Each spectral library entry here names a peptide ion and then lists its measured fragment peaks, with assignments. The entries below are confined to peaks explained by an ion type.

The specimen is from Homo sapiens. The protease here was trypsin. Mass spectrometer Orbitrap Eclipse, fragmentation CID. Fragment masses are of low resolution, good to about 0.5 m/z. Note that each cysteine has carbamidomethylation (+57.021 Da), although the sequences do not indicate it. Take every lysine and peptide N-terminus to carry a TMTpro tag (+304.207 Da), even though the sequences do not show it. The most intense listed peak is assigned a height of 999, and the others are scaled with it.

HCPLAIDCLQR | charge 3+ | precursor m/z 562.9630
175.1 <44> [y1]
301.7 <184> [b2++]
350.1 <88> [b3++]
406.8 <722> [b4++]
442.2 <999> [b1 or b5++]
498.9 <268> [b6++]
543.4 <689> [y9++]
547.2 <109> [b7-H2O++]
576.3 <128> [y4]
602.3 <399> [b2]
603.2 <88> [b2 M+1]
623.3 <169> [y10++]
691.3 <316> [y5]
692.4 <110> [y5 M+1]
756.9 <93> [b10++]
804.4 <459> [y6]
805.4 <151> [y6 M+1]
875.4 <511> [y7]
876.4 <183> [y7 M+1]
1085.5 <98> [y9]
1086.5 <55> [y9 M+1]
Estimated confidence: 99%